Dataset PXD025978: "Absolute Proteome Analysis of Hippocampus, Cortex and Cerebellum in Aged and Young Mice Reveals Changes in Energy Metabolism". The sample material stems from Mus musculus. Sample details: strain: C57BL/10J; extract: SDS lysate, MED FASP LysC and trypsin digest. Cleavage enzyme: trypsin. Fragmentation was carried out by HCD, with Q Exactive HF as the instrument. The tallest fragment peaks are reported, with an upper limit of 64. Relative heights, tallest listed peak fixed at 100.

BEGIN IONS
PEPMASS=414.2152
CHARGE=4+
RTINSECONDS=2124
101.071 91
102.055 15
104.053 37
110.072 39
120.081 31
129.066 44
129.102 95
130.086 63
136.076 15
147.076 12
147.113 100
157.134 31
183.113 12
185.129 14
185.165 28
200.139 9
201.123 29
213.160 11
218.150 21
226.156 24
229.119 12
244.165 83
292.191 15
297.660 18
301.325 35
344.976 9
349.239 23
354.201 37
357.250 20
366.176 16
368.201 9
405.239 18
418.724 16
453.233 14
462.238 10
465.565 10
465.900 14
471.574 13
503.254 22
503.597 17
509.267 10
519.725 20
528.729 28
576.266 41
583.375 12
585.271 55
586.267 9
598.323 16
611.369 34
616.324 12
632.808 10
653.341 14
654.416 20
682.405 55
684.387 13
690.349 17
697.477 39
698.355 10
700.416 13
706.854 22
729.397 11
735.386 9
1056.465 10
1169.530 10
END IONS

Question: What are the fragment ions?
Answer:
* 147.11 = y(1)
* 244.17 = y(2)
* 357.25 = y(3)
* 690.35 = y(6)
* 706.85 = y(12)(2+)
* 471.57 = y(12)(3+)
* 509.27 = y(13)(3+)
* 129.07 = b(2)
* 598.32 = b(6)
* 503.25 = b(14)(3+)
* 129.10 = y(1)-H2O
* 130.09 = y(1)-NH3
* 226.16 = y(2)-H2O
* 101.07 = a(2)
* 102.06 = Imm-E
* 104.05 = Imm-M
* 110.07 = Imm-H

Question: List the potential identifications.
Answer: GALAERQHTSMDLPK (firm, 99%)